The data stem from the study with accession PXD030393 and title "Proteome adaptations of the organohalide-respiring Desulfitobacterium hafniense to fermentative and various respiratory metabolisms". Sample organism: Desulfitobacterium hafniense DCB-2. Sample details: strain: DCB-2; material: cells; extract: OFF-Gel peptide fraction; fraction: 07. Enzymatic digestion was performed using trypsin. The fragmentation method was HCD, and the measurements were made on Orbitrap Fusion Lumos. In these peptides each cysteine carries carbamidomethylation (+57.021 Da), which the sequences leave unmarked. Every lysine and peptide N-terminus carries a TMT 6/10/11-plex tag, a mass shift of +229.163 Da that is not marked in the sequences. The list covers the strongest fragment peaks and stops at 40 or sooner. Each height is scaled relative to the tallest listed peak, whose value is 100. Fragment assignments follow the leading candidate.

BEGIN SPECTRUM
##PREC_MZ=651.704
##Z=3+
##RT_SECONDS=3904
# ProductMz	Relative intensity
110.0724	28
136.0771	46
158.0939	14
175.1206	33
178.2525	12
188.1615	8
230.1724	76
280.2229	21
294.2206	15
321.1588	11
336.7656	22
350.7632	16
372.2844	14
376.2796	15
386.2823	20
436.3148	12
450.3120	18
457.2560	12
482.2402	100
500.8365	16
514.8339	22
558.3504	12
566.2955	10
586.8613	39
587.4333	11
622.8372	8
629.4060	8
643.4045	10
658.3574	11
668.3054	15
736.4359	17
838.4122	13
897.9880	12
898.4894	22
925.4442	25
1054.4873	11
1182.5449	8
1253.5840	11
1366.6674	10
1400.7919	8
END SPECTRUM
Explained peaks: imm. Y = 136.0771, y1-NH3 = 158.0939, y1 = 175.1206, cleaved tag = 230.1724, b1^2 = 294.2206, y2-NH3 = 321.1588, b2^2 = 350.7632, b3^2 = 386.2823, b4^2 = 450.3120, y4 = 482.2402, b5^2 = 514.8339, b6^2 = 558.3504, b7^2 = 586.8613, b1 = 587.4333, b8^2 = 643.4045, y6 = 668.3054, b10^2 = 736.4359, y8 = 838.4122, y9 = 925.4442, y10 = 1054.4873, y11 = 1182.5449, y12 = 1253.5840, y13 = 1366.6674
What it could be: {"KLAQESGIADSGYR": "99%"}
Modifications: only the fixed ones; Molecular formula: C79[13C]8H143N21[15N]2O27; Calculated monoisotopic mass: 1952.0733 Da; Share of listed intensity explained: 70%; Cleavages seen: 10 of 13; Organism: Desulfitobacterium hafniense; Observed mass: 1952.090 Da